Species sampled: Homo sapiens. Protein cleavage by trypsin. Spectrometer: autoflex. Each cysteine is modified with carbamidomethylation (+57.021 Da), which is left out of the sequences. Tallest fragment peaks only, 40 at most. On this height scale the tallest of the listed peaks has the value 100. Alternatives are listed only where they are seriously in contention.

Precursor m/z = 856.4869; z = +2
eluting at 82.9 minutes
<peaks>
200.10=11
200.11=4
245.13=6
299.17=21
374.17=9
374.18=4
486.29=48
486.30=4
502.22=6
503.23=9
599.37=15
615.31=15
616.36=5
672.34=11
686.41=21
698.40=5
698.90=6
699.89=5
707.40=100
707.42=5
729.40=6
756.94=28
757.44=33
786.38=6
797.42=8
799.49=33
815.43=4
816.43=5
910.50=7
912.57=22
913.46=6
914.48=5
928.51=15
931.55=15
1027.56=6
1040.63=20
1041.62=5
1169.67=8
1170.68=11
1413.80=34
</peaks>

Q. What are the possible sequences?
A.
#1 AQVPFEQILSLPELK (0.99)

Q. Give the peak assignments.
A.
y4: 486.29
y5: 599.37
y6: 686.41
y7: 799.49
y8: 912.57
y9: 1040.63
y10: 1169.67
y12: 1413.80
y12^2+: 707.40
y13^2+: 756.94
b2: 200.10
b3: 299.17
b6: 672.34
b8: 913.46
y12-18^2+: 698.40
y12-17^2+: 698.90
internal-PF: 245.13
internal-PFE: 374.17
internal-PFEQI: 615.31
y13^2+ isotope: 757.44
y10 isotope: 1170.68

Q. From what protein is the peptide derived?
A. Calcium and integrin-binding protein 1 (CIB1, Q99828), residues 51 to 65.

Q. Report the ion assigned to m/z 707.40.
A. m/z 707.40 is labelled y12^2+, which refers to the last 12 residues (PFEQILSLPELK), charge 2+.

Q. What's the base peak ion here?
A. Peak m/z 707.40 -> y12^2+: the last 12 residues (PFEQILSLPELK), charge 2+.

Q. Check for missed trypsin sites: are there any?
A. No missed sites.